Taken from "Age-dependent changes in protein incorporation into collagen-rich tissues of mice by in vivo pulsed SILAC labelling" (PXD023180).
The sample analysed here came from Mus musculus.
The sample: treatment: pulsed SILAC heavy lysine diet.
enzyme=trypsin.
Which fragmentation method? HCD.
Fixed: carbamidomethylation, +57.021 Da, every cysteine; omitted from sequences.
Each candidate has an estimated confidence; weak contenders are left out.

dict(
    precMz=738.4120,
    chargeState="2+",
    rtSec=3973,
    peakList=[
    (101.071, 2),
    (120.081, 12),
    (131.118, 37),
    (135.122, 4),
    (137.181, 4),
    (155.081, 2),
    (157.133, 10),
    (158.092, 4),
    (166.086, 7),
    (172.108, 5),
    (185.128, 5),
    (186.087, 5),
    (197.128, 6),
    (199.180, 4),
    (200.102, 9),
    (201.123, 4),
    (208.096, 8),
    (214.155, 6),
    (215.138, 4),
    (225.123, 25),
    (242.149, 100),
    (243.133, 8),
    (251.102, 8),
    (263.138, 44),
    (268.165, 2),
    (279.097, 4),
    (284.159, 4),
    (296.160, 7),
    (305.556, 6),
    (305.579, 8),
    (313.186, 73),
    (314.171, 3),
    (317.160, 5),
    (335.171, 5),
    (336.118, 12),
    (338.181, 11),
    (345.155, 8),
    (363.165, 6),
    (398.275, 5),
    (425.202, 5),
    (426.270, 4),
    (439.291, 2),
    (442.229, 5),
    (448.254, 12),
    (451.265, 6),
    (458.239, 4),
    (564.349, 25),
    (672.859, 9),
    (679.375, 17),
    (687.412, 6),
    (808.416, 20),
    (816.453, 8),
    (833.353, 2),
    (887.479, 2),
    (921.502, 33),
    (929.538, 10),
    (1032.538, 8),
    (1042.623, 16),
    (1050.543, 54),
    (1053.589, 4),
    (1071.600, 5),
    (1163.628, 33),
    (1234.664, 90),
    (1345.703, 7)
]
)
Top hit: IQAIELEDLLRY
Confidence: 0.99
Modified residues: none; Formula: C67H110N16O21; Error: +4.3 ppm; Matched intensity: 67%; Bond coverage: 9 of 11; Source protein: Biglycan (Bgn, P28653); Location: 242-253; Protein's organism: Mus musculus; Order taken from the database: I1-Q2, R11-Y12
Matched peaks: 101.071 [immonium Q], 157.133 [int AI-CO], 172.108 [int QA-CO], 185.128 [int AI], 200.102 [int QA], 214.155 [a2+], 215.138 [int IE-CO], 225.123 [b2-NH3+], 242.149 [b2+], 243.133 [int IE], 296.160 [b3-NH3+], 313.186 [b3+], 314.171 [int AIE], 338.181 [y2+], 398.275 [a4+], 426.270 [b4+], 442.229 [int QAIE], 451.265 [y3+], 564.349 [y4+], 672.859 [y11-H2O++], 679.375 [y5+], 808.416 [y6+], 921.502 [y7+], 1032.538 [y8-H2O+], 1050.543 [y8+], 1163.628 [y9+], 1234.664 [y10+], 1345.703 [y11-NH3+]